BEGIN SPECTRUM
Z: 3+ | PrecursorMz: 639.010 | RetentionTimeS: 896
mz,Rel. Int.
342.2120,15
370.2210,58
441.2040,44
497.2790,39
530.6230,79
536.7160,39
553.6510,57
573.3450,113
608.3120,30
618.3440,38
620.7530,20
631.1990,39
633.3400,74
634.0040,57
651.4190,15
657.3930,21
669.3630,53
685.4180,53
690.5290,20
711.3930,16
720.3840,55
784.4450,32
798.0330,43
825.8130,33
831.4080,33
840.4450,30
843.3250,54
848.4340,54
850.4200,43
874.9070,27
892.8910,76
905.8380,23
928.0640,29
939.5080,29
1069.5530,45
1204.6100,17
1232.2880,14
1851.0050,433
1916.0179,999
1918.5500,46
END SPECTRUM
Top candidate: RKPDTIEVQQM[Oxidation]KAQAR [0.90]
Modifications: oxidation on M11 | Formula: C79H139N27O26S | Monoisotopic mass: 1914.0105 Da | Backbone bonds with an ion: 7 of 15 | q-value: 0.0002 | Observed mass: 1914.008 Da | Order not shown by the fragments: R1-D4, T5-I6, K12-R16
Marked peaks:
573.3450	y5
633.3400	prec-NH3+++
720.3840	y6
848.4340	y7
497.2790	b4
831.4080	y7-NH3
840.4450	b7
939.5080	b8
1204.6100	y10

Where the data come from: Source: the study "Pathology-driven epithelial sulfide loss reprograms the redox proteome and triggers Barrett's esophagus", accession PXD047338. In terms of species, the sample is from Homo sapiens. Recorded for this sample: material: esophageal biopsy. Enzymatic digestion was performed using trypsin. Which instrument? timsTOF Pro 2.